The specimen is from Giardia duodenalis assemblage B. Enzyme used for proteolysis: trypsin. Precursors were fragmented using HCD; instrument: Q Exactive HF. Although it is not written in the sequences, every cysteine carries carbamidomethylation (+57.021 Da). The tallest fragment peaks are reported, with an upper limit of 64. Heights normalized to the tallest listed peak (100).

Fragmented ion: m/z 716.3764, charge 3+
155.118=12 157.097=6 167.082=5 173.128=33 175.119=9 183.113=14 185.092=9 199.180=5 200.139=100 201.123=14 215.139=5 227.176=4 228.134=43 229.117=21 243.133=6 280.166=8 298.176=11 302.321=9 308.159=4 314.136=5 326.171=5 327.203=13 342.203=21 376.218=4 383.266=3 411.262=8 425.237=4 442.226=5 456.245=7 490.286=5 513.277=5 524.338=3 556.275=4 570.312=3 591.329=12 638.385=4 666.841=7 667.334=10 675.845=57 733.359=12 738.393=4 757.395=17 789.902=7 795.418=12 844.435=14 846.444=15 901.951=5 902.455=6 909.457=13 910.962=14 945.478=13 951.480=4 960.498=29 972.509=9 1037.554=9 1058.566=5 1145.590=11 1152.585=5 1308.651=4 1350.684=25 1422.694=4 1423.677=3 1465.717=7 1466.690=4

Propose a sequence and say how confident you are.
NIVELLDPTDKNGFTALMR (high, 99%)

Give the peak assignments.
[(175.119, "y1 +R"), (490.286, "y4 +ALM"), (591.329, "y5 +T"), (738.393, "y6 +F"), (795.418, "y7 +G"), (909.457, "y8 +N"), (1037.554, "y9 +K"), (1152.585, "y10 +D"), (1350.684, "y12 +PT"), (675.845, "y12++"), (1465.717, "y13 +D"), (733.359, "y13++"), (789.902, "y14++ +L"), (846.444, "y15++ +L"), (910.962, "y16++ +E"), (960.498, "y17++ +V"), (228.134, "b2 +NI"), (327.203, "b3 +V"), (456.245, "b4 +E"), (666.841, "y12-H2O++"), (667.334, "y12-NH3++"), (901.951, "y16-H2O++"), (902.455, "y16-NH3++"), (200.139, "a2"), (199.180, "internal LL-CO"), (201.123, "internal VE-CO"), (215.139, "internal EL-CO"), (227.176, "internal LL"), (229.117, "internal VE"), (243.133, "internal EL"), (314.136, "internal DPT"), (326.171, "internal LDP"), (342.203, "internal IVE"), (556.275, "internal PTDKN")]

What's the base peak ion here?
The ion observed at m/z 200.139 is a2. It represents the first 2 residues (NI), charge 1+, minus CO.